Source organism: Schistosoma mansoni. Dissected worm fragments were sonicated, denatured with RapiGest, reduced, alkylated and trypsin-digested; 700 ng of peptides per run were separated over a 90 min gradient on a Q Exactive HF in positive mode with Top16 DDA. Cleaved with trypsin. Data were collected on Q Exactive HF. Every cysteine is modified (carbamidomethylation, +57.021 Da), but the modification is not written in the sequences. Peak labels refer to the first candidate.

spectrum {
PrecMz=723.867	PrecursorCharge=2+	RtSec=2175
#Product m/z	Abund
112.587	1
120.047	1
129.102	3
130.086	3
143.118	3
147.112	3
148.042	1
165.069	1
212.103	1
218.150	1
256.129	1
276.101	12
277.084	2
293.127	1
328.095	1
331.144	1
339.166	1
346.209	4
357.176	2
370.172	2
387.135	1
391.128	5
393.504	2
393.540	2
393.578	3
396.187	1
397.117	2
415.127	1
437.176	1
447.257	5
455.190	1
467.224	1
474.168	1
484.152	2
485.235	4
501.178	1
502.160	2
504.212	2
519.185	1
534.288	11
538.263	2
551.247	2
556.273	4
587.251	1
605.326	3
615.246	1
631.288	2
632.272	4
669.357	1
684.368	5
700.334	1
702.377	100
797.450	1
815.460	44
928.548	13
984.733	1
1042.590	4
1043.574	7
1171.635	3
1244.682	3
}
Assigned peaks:
m/z 147.11: y1 +K
m/z 218.15: y2 +A
m/z 346.21: y4 +GA
m/z 447.26: y5 +T
m/z 534.29: y6 +S
m/z 605.33: y7 +A
m/z 702.38: y8 +P
m/z 815.46: y9 +I
m/z 928.55: y10 +I
m/z 1043.57: y11 +N(+0.98)
m/z 1171.64: y12 +Q
m/z 276.10: b3 +GAM(+15.99)
m/z 519.19: b5 +QN(+0.98)
m/z 632.27: b6 +I
m/z 129.10: y1-H2O
m/z 130.09: y1-NH3
m/z 684.37: y8-H2O
m/z 797.45: y9-H2O
m/z 212.10: b3-CH4SO
m/z 387.14: b4-NH3
m/z 455.19: b5-CH4SO
m/z 501.18: b5-H2O
m/z 502.16: b5-NH3
m/z 615.25: b6-NH3
m/z 256.13: PAS internal
m/z 357.18: QN(+0.98)I internal
m/z 391.13: M(+15.99)QN(+0.98) internal
m/z 485.24: PASTGA internal
m/z 504.21: M(+15.99)QN(+0.98)I internal
Possible identities:
1. GAM(+15.99)QN(+0.98)IIPASTGAAK | 50%
2. GAM(+15.99)Q(+0.98)NIIPASTGAAK | 45%
Too few site-determining ions to place the modification firmly.
Measured neutral mass: 1445.719 Da